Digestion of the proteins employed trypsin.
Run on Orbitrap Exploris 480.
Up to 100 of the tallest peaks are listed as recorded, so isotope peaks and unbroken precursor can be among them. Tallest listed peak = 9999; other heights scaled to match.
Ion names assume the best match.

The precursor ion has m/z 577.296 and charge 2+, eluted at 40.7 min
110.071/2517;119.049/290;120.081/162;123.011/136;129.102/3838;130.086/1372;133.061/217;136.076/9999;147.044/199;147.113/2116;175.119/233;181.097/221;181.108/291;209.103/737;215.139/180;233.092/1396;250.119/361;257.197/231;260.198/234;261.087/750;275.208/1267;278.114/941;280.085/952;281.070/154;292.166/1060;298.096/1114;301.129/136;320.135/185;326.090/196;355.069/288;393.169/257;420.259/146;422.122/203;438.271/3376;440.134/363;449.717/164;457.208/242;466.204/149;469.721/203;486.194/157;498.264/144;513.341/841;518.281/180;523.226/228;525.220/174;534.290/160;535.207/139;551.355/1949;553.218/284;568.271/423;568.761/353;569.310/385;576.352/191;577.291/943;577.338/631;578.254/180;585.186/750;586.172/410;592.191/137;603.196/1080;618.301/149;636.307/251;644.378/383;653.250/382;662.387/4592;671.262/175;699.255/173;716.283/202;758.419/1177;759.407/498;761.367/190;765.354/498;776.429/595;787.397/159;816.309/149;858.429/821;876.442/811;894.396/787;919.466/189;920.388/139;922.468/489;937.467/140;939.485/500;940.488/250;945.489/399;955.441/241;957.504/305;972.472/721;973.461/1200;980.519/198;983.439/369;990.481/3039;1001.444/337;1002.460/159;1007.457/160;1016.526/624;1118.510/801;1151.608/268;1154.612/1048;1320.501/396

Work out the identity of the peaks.
147.11 y1
260.20 y2
518.28 y4
945.49 y8
1016.53 y9
209.10 b2
466.20 b4
523.23 b5
636.31 b6
765.35 b7
894.40 b8
129.10 y1-H2O
130.09 y1-NH3
320.14 b3-H2O
618.30 b6-H2O
181.11 a2
110.07 imm H

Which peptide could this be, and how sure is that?
HAEQGIEELK [0.99]

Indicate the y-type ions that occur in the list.
y1, y2, y4, y8 and y9.

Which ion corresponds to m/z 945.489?
The peak at m/z 945.489 belongs to y8, i.e. the last 8 residues (EQGIEELK), charge 1+.

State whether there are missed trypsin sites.
None were missed.